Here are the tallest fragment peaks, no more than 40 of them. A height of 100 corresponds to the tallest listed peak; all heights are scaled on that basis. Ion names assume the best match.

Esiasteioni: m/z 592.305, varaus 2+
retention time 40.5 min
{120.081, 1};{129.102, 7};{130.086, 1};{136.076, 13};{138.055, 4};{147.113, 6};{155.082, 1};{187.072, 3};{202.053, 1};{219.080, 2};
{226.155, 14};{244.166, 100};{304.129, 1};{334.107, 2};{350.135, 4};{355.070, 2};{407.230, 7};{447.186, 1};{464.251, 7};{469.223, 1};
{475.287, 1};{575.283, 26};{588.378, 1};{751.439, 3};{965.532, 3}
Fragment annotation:
| m/z | ion |
|---|---|
| 147.113 | y1 |
| 475.287 | y4 |
| 588.378 | y5 |
| 751.439 | y6 |
| 965.532 | y8 |
| 219.080 | b2 |
| 334.107 | b3 |
| 129.102 | y1-H2O |
| 130.086 | y1-NH3 |
| 155.082 | b2-CH4SO |
| 136.076 | Imm-Y |
Best match: AM[+15.9949]DVYLTQVK
Probability: 90%
Also possible: nothing close
Modified residues: oxidation on M2
Elemental formula: C52H86N12O17S
Calculated monoisotopic mass: 1182.5955 Da
Matched intensity: 19%
Bonds covered: 6 of 9
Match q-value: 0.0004
Protein match: Apolipoprotein A-I (LOC127362115, A0A8P4GDQ8)
Location: 35-44
Precursor neutral mass: 1182.595 Da
Residues whose order the peaks leave open: A1-M2, T7-V9

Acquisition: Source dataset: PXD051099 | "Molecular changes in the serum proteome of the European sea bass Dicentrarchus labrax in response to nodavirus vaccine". The biological material was derived from Dicentrarchus labrax. Conditions of this sample: material: blood serum. Digestion was done with trypsin. Acquired on Orbitrap Exploris 480.